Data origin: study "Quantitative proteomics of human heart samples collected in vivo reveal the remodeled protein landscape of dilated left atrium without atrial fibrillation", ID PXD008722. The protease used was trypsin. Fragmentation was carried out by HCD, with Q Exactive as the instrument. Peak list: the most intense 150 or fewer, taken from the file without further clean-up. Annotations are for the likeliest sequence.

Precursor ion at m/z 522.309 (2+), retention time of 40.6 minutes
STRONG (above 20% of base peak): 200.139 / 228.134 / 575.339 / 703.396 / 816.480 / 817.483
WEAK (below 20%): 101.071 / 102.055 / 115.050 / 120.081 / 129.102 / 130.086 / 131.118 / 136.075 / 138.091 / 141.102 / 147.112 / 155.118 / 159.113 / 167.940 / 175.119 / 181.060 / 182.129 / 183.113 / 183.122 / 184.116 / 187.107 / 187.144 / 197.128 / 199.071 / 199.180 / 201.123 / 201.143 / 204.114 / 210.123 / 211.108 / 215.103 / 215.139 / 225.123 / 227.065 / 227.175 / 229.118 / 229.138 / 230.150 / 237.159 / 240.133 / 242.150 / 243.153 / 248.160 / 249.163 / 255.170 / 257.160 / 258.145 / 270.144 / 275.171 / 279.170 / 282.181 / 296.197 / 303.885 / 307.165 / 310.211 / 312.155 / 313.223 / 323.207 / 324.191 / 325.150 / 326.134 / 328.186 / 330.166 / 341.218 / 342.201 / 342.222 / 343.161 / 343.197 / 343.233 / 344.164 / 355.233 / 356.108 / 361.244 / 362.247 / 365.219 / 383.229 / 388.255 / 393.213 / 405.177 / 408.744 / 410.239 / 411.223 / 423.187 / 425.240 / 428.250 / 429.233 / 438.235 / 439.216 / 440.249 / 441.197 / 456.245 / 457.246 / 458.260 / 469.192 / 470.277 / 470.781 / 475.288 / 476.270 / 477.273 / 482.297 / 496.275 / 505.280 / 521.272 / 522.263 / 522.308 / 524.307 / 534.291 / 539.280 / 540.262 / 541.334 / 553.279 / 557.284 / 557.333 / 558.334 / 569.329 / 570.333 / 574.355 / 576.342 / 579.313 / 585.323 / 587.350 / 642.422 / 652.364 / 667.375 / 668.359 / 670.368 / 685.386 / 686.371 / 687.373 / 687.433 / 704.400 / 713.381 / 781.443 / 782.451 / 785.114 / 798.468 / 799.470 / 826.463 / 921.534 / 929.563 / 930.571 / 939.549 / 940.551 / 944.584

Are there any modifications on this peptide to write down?
The answer is no.

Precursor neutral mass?
Mass (neutral) 1042.603 Da, computed as (m/z − 1.00728) × 2.

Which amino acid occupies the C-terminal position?
The residue is lysine (K).

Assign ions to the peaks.
y1+ = 147.112 | y2+ = 248.160 | y3+ = 361.244 | y4+ = 476.270 | y5+ = 575.339 | y6+ = 703.396 | y7+ = 816.480 | y7++ = 408.744 | y8+ = 929.563 | b2+ = 228.134 | b3+ = 341.218 | y1-H2O+ = 129.102 | y1-NH3+ = 130.086 | y2-H2O+ = 230.150 | y3-H2O+ = 343.233 | y4-H2O+ = 458.260 | y5-H2O+ = 557.333 | y5-H2O++ = 279.170 | y6-H2O+ = 685.386 | y6-NH3+ = 686.371 | y6-H2O++ = 343.197 | y7-H2O+ = 798.468 | b2-H2O+ = 210.123 | b2-NH3+ = 211.108 | b3-H2O+ = 323.207 | b3-NH3+ = 324.191 | a2+ = 200.139 | a3+ = 313.223 | precursor++ = 522.308 | internal VD-CO = 187.107 | internal LT-CO = 187.144 | internal LT-H2O = 197.128 | internal LL-CO = 199.180 | internal DL-CO = 201.123 | internal VD = 215.103 | internal LT = 215.139 | internal LL = 227.175 | internal DL = 229.118 | internal LQ = 242.150 | internal DLT-H2O = 312.155 | internal VDL = 328.186 | internal DLT = 330.166 | internal QVD = 343.161 | internal LLQ = 355.233 | internal VDLT = 429.233 | internal LQVD = 456.245 | imm. Q = 101.071 | a2+ isotope = 201.143 | b2+ isotope = 229.138 | internal LQ isotope = 243.153 | y2+ isotope = 249.163 | b3+ isotope = 342.222 | internal QVD isotope = 344.164 | y3+ isotope = 362.247 | internal LQVD isotope = 457.246 | y4+ isotope = 477.273 | y5-H2O+ isotope = 558.334 | y5+ isotope = 576.342 | y6-NH3+ isotope = 687.373 | y6+ isotope = 704.400 | y7-H2O+ isotope = 799.470 | y7+ isotope = 817.483 | y8+ isotope = 930.571

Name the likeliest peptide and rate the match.
NLLQVDLTK
Conf.: very strong

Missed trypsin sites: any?
No missed sites.

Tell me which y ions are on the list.
y1, y2, y3, y4, y5, y6, y7 and y8.

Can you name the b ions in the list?
b2 and b3.